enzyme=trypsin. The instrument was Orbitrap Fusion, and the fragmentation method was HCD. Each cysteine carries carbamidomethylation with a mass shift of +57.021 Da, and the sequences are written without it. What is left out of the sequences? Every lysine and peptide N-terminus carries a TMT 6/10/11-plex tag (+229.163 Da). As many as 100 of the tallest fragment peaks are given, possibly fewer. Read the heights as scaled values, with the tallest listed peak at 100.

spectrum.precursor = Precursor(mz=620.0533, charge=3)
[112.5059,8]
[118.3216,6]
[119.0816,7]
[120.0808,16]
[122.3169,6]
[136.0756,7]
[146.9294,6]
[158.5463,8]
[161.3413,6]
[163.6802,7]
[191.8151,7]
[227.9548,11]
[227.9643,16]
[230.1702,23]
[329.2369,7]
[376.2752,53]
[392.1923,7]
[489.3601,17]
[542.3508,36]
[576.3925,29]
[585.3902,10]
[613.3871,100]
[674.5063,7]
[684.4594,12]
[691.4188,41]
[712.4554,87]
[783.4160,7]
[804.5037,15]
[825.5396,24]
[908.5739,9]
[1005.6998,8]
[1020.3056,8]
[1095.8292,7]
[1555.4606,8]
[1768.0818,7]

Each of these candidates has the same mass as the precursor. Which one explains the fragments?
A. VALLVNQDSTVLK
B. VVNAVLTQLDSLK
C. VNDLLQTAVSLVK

(B)
Matches (b and y ions) = 3 for A, 10 for B and 2 for C.

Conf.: very strong, 99%
Labelled peaks:
613.39 → b4
712.46 → b5
376.28 → y1
691.42 → y4
542.35 → b3
576.39 → y3
825.54 → b6
230.17 → cleaved tag
489.36 → y2
804.50 → y5
684.46 → a5
585.39 → a4
908.57 → b7-H2O
329.24 → b1